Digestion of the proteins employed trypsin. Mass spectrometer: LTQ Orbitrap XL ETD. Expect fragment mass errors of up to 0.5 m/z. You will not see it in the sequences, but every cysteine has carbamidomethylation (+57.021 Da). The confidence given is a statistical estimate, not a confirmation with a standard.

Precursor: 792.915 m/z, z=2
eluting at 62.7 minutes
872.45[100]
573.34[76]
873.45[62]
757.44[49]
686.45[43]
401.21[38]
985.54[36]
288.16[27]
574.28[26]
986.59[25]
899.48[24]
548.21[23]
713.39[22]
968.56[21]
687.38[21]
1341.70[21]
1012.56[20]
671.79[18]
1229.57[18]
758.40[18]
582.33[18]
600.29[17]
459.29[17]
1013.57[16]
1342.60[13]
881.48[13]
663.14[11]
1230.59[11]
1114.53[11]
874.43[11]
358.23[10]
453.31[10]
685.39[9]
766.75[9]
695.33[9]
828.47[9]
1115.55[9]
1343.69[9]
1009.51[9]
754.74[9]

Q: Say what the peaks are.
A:
- y8+, 872.45
- y5+, 573.34
- y8+ 13C, 873.45
- y7+, 757.44
- y6+, 686.45
- y9+, 985.54
- y2+, 288.16
- y5+ 13C, 574.28
- y9+ 13C, 986.59
- b8+, 899.48
- b6+, 713.39
- y9-NH3+, 968.56
- y6+ 13C, 687.38
- b9+, 1012.56
- y12++, 671.79
- y11+, 1229.57
- y7+ 13C, 758.40
- b5-H2O+, 582.33
- b5+, 600.29
- y4+, 459.29
- b9+ 13C, 1013.57
- b8-H2O+, 881.48
- y11+ 13C, 1230.59
- y10+, 1114.53
- b4-H2O+, 453.31
- a6+, 685.39
- b6-H2O+, 695.33
- b7+, 828.47
- y10+ 13C, 1115.55

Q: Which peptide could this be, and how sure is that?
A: EILDEIDALNNGIR
Confidence in the match: 0.99

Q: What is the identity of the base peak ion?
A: m/z 872.45 = y8+; the last 8 residues (DALNNGIR), charge 1+.